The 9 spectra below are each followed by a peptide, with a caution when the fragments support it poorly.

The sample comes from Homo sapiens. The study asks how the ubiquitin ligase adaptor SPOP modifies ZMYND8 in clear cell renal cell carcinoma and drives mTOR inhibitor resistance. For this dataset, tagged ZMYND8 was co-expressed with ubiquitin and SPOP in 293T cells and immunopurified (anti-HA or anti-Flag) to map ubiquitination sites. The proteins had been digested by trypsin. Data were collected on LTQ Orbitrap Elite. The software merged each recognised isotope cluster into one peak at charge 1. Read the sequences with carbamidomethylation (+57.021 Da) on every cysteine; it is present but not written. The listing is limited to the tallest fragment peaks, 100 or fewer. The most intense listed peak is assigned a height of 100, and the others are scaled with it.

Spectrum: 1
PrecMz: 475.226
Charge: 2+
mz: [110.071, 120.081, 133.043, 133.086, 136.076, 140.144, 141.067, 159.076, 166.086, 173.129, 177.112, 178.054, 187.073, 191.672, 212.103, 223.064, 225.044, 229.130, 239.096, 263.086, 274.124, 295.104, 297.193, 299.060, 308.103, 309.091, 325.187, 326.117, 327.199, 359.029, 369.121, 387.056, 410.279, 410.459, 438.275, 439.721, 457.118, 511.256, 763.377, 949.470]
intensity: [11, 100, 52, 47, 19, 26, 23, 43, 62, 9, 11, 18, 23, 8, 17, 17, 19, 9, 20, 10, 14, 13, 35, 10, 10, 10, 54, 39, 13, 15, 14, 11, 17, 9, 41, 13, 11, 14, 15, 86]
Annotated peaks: 166.086 y1 | 326.117 y2 | 763.377 y7 | 187.073 b2 | 511.256 b6 | 159.076 a2 | 212.103 internal PGG | 325.187 internal PGGI | 438.275 internal PGGIL | 120.081 imm(F) | 133.043 imm(C(cam))
What it could be: {"GEPGGILCF": "confident, 98%"}
Chemical formula: C42H64N10O13S
Bond coverage: 4 of 8
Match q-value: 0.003
Measured neutral mass: 948.437 Da

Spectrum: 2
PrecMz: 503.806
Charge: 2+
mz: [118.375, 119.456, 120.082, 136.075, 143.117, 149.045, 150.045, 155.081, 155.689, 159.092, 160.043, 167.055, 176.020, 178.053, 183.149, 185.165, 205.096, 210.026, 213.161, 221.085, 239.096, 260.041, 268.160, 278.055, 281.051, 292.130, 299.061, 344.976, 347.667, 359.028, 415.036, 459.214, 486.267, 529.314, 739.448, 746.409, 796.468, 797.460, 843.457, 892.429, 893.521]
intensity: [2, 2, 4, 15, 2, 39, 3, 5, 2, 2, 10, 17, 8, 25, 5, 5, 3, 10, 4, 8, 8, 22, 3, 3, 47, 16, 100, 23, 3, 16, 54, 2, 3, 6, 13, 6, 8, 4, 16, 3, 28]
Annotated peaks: 529.314 y5 | 739.448 y7 | 796.468 y8 | 893.521 y9 | 183.149 a2
What it could be: {"IPGPLSPVAR": "leaning, 80%"}
Measured neutral mass: 1005.597 Da

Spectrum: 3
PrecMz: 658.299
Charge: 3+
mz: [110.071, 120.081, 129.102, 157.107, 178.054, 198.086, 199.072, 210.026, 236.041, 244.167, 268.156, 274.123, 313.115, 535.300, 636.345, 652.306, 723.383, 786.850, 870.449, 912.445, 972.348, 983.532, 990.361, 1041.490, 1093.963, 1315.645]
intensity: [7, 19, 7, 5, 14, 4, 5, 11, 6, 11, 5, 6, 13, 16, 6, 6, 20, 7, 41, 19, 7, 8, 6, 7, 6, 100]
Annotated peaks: 244.167 y2 | 535.300 y5 | 268.156 y5^2 | 636.345 y6 | 723.383 y7 | 870.449 y8 | 983.532 y9 | 990.361 b10 | 129.102 y1-18 | 198.086 b2-18 | 199.072 b2-17 | 313.115 b4-17 | 972.348 b10-18 | 110.071 imm(H) | 120.081 imm(F)
What it could be: {"QSGGAGEDCQIFSTPGHPK": "fairly confident, 90%"}
Chemical formula: C82H125N25O30S
Bond coverage: 6 of 18
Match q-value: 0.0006
Measured neutral mass: 1971.875 Da

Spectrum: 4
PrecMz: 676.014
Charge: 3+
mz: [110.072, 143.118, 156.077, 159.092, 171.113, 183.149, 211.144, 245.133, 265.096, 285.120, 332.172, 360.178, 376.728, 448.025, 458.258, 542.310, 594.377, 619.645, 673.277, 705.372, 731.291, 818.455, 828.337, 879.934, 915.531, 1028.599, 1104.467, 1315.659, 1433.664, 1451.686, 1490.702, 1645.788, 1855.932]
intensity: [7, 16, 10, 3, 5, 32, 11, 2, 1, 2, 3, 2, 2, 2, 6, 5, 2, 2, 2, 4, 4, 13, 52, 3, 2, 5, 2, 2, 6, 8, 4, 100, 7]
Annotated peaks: 156.077 y1 | 285.120 y2 | 731.291 y6 | 828.337 y7 | 1451.686 y12 | 1645.788 y14 | 879.934 y15^2 | 1855.932 y16 | 171.113 b2 | 265.096 y4-18^2 | 1433.664 y12-18 | 143.118 a2 | 183.149 internal PI-28 | 211.144 internal PI | 332.172 internal PPH | 542.310 internal PIPPH | 705.372 internal PPHPIY | 110.072 imm(H)
What it could be: {"AVPIPPHPIYIPPSMMEH": "confident, 99%"}
Chemical formula: C95H144N22O23S2
Bond coverage: 8 of 17
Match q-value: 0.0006
Measured neutral mass: 2025.020 Da

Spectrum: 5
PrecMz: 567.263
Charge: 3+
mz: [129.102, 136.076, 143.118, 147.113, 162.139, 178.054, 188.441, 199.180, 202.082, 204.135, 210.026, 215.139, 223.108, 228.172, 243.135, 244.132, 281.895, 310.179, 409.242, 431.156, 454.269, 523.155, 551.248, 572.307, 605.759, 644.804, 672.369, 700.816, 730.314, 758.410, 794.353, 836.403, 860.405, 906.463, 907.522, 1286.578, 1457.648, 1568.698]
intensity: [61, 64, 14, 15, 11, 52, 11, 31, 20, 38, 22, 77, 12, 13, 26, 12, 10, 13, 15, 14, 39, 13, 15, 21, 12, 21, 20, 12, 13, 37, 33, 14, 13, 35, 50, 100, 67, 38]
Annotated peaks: 147.113 y1 | 204.135 y2 | 836.403 y7 | 1286.578 y11 | 700.816 y12^2 | 1457.648 y13 | 243.135 b2 | 129.102 y1-18 | 1568.698 y14-18 | 215.139 a2
What it could be: {"LEGNPDTHSWEMVGK": "fairly confident, 90%"}
Chemical formula: C73H110N20O25S
Bond coverage: 6 of 14
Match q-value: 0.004
Measured neutral mass: 1698.767 Da

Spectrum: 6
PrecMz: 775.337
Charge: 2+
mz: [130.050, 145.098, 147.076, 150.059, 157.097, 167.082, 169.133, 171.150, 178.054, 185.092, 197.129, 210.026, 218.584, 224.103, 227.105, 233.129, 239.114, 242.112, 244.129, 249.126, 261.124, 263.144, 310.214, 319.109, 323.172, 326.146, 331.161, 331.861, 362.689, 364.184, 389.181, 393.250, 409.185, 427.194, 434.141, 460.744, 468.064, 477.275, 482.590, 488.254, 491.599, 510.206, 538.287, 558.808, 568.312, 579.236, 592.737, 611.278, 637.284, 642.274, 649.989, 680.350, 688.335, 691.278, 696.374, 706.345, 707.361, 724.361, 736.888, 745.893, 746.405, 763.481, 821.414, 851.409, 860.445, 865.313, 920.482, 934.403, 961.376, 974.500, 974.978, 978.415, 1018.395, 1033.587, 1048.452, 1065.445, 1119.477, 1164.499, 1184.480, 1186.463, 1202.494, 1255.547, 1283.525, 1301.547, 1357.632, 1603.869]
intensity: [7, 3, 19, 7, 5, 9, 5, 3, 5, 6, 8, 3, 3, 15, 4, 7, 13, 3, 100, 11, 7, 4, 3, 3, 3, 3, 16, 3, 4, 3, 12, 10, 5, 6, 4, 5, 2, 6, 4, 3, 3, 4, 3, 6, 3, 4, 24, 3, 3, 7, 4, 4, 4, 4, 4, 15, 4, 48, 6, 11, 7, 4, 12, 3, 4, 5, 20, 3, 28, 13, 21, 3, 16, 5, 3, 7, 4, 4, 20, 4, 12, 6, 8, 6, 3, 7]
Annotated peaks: 150.059 y1 | 249.126 y2 | 961.376 b8 | 1018.395 b9 | 1202.494 b11 | 1301.547 b12 | 1184.480 b11-18 | 592.737 b11-18^2 | 1283.525 b12-18 | 642.274 b12-18^2
What it could be: {"SMDHFDDIGPSVVM": "leaning, 70%"}
Measured neutral mass: 1548.659 Da

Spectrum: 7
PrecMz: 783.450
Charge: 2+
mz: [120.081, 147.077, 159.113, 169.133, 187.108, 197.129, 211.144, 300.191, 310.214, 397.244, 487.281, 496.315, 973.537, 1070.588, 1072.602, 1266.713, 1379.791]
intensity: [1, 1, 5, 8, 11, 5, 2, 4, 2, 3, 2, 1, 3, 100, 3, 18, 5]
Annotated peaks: 487.281 y5 | 973.537 y9 | 1070.588 y10 | 1266.713 y12 | 1379.791 y13 | 187.108 b2 | 300.191 b3 | 397.244 b4 | 496.315 b5 | 159.113 a2 | 169.133 internal PV-28 | 197.129 internal PV | 211.144 internal LP | 310.214 internal VLP | 120.081 imm(F)
What it could be: {"SVLPVPPIEFGVSPK": "fairly confident, 90%"}
Chemical formula: C75H120N16O20
Bond coverage: 6 of 14
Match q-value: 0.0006
Measured neutral mass: 1564.885 Da

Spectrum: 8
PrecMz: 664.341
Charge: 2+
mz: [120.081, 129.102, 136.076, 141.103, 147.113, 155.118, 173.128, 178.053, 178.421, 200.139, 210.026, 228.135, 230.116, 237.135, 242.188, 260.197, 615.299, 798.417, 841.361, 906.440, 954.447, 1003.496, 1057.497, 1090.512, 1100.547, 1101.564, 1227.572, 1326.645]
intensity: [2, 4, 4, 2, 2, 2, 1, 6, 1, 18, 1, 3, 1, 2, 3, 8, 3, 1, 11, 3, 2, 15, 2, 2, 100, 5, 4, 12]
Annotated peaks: 147.113 y1 | 260.197 y2 | 906.440 y8 | 1003.496 y9 | 1100.547 y10 | 228.135 b2 | 129.102 y1-18 | 242.188 y2-18 | 615.299 y5-18 | 200.139 a2
What it could be: {"NIPPSVSEEDLK": "fairly confident, 90%"}
Chemical formula: C57H94N14O22
Bond coverage: 5 of 11
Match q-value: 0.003
Measured neutral mass: 1326.667 Da

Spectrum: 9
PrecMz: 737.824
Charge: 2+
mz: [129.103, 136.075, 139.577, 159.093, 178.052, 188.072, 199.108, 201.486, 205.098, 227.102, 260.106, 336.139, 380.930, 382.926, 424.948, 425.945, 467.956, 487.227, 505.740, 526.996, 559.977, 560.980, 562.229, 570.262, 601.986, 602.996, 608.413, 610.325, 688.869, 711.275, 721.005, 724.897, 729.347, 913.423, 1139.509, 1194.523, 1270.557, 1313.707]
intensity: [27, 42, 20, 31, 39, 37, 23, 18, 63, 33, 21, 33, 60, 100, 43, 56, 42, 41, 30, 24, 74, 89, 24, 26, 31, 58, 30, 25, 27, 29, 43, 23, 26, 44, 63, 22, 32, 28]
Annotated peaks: 205.098 y1 | 336.139 y2 | 562.229 y4 | 487.227 b4 | 913.423 b9 | 505.740 b10^2 | 1139.509 b11 | 570.262 b11^2 | 1270.557 b12 | 159.093 imm(W)
What it could be: {"DNTRPGANSPEMW": "leaning, 80%"}
Measured neutral mass: 1473.633 Da